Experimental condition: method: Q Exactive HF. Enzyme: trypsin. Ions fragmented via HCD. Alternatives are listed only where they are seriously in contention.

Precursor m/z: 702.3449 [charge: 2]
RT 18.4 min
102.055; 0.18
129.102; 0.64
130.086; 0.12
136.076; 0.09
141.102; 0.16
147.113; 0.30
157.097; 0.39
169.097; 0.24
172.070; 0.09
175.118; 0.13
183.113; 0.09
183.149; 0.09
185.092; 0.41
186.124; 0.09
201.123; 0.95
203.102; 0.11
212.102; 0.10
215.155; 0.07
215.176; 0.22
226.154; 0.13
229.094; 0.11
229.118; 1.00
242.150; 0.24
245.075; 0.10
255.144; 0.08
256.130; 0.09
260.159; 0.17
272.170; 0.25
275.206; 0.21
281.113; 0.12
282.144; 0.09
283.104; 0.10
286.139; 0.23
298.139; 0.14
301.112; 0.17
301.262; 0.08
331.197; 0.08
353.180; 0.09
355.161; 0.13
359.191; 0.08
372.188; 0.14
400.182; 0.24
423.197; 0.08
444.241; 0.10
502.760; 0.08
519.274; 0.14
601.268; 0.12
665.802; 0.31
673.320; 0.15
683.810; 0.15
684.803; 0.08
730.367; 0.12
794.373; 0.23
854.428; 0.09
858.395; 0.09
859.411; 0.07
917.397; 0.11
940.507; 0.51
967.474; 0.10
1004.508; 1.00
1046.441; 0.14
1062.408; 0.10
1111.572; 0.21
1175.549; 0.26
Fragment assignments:
y1	147.113
y2	275.206
y4	519.274
y6	794.373
y8	1004.508
y8++	502.760
b2	229.118
b3	286.139
b4	400.182
y1-H2O	129.102
y1-NH3	130.086
y6-CH4SO	730.367
y8-CH4SO	940.507
y10-CH4SO	1111.572
a2	201.123
a4	372.188
int. EGN-H2O	283.104
int. EGN	301.112
int. PIM(ox)QD	601.268
E immonium	102.055
Ranking:
1. VEGNPIM(ox)QDEKK (almost certain)
Precursor error: -0.7 ppm
Matched intensity: 52%
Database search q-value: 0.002